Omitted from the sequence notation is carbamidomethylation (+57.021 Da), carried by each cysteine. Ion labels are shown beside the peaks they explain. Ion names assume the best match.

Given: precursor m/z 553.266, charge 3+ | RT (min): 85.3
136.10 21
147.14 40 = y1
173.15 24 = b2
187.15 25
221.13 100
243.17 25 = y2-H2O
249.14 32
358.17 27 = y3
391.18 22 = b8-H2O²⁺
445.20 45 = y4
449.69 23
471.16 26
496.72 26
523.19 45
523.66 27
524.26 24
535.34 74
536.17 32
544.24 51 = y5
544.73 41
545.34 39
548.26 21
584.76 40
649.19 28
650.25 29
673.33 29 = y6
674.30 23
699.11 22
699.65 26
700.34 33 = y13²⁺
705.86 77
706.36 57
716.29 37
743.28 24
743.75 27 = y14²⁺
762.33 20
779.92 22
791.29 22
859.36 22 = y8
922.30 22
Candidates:
#1 DGSAAHFLGEEVSPNK (prob. 99%)
Modified residues: none
Elemental formula: C71H108N20O26
Backbone bonds with an ion: 8 of 15
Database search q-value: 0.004
Protein's organism: Mus musculus
Residues the ladder does not order: D1-G2, A4-L8, G9-E10, P14-N15

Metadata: Sample source (organism): Mus musculus. Proteins were proteolysed with trypsin. Recorded with HCD fragmentation (instrument: Orbitrap Fusion Lumos). Fragment tolerance: 0.5 m/z.